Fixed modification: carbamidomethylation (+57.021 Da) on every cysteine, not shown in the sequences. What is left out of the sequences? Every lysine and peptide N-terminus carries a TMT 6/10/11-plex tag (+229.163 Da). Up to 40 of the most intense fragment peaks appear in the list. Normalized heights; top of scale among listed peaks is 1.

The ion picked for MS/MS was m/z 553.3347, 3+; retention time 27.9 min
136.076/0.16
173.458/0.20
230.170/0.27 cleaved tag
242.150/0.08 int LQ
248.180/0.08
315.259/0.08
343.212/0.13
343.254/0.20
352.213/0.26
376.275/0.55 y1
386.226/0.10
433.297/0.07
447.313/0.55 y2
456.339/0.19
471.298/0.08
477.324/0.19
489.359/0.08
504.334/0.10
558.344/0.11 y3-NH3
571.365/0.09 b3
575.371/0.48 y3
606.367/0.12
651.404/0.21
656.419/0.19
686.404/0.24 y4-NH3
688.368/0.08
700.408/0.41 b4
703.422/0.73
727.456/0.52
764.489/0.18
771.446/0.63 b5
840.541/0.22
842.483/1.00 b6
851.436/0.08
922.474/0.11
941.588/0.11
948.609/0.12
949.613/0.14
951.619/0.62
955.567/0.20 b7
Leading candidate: VELEAALQQAK (confident, 99%)
Formula: C68[13C]8H130N16[15N]2O22
Monoisotopic mass: 1656.9816 Da
Mass error: +0.4 ppm
Backbone bonds with an ion: 8 of 10
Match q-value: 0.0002
Taxon: Homo sapiens
Precursor neutral mass: 1656.982 Da
Order taken from the database: V1-L3

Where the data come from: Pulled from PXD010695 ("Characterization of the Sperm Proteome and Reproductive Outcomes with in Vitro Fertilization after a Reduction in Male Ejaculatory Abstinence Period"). Source species: Homo sapiens. Sample details: material: sperm from semen; clinical group: normal. The protease used was trypsin. Tandem mass spectra were obtained on Orbitrap Fusion by means of HCD fragmentation.